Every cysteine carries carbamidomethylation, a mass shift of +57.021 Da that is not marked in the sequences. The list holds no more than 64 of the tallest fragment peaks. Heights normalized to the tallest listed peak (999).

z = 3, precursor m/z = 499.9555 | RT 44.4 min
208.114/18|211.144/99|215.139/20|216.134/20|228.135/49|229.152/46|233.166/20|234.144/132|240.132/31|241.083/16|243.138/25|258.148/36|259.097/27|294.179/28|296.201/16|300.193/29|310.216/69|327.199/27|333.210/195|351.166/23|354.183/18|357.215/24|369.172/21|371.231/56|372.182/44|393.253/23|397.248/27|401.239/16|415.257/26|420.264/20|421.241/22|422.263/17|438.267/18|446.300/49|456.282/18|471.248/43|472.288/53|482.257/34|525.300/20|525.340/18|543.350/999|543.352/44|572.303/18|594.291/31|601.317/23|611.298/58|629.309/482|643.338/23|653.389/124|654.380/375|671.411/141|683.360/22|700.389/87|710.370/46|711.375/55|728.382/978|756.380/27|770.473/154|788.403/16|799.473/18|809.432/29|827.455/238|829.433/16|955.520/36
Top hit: KELEEVVQPIVSK - very strong, 99%
Molecular formula: C67H116N16O22; Calculated mass: 1496.8450 Da; Precursor mass error: -0.2 ppm; Bonds covered: 9 of 12; Precursor neutral mass: 1496.845 Da; Order not fixed by the main ion series: K1-E2, S12-K13
Ions assigned: 234.144 [y2]; 333.210 [y3]; 446.300 [y4]; 543.350 [y5]; 671.411 [y6]; 770.473 [y7]; 258.148 [b2]; 371.231 [b3]; 629.309 [b5]; 728.382 [b6]; 827.455 [b7]; 955.520 [b8]; 216.134 [y2-H2O]; 215.139 [y4-NH3++]; 525.340 [y5-H2O]; 653.389 [y6-H2O]; 654.380 [y6-NH3]; 327.199 [y6-H2O++]; 240.132 [b2-H2O]; 482.257 [b4-H2O]; 611.298 [b5-H2O]; 710.370 [b6-H2O]; 809.432 [b7-H2O]; 601.317 [a5]; 700.389 [a6]; 211.144 [int(PI)]; 228.135 [int(VQ)]; 300.193 [int(IVS)]; 310.216 [int(PIV)]; 397.248 [int(PIVS)]; 471.248 [int(LEEV)]

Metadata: This sample is of Oncorhynchus mykiss origin. Experimental condition: material: posterior intestinal mucosa; treatment: Yersinia ruckeri biotype 2 (A7959-11) bath exposure; time: 3 days post exposure; extract: FASP tryptic digest. Digestion: trypsin. The mass spectrometer was TripleTOF 5600.